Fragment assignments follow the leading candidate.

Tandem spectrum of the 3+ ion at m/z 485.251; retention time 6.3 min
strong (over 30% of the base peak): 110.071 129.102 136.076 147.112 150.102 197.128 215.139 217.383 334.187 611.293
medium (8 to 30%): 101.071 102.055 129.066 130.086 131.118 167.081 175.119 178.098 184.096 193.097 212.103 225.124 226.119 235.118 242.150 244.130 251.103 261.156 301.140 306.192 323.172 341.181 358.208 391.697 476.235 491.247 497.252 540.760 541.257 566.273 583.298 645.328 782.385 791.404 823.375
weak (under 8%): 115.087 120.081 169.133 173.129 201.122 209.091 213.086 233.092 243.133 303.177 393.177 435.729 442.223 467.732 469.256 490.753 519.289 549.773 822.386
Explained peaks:
y1 +R 175.119
y2 +Q 303.177
y4 +NK(+100.02) 645.328
y4^2 323.172
y5 +H 782.385
y5^2 391.697
y6^2 +T 442.223
y8^2 +QS 549.773
b2 +EL 243.133
y8-18^2 540.760
y8-17^2 541.257
b2-18 225.124
b7-18 791.404
a1 102.055
a2 215.139
immonium Q 101.071
immonium H 110.071
Possible sequences:
- ELLQSTHNK(+100.02)QR: 0.99
Molecular formula: C60H100N20O22; Calculated mass: 1452.7321 Da; Source protein: Small ribosomal subunit protein mS29 (Dap3, Q9ER88); Protein positions: 160-170; Order not shown by the fragments: E1-L2, Q4-S5, N8-K9

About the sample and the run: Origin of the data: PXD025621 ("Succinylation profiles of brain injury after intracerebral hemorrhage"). The sample was taken from Mus musculus. The study asks how lysine succinylation of brain proteins changes after intracerebral hemorrhage in mice. Hemorrhage was induced by collagenase injection into the left striatum, with saline-injected sham controls. Brain tissue was taken 3 days later for label-free quantitative succinylproteomics, with three biological replicates per group. Recorded for this sample: strain: C57BL/6; material: brain tissue; treatment: sham (saline injection); time: 3 days after surgery; extract: succinyllysine-enriched peptides. enzyme=trypsin. Run on Q Exactive HF, fragmented with HCD.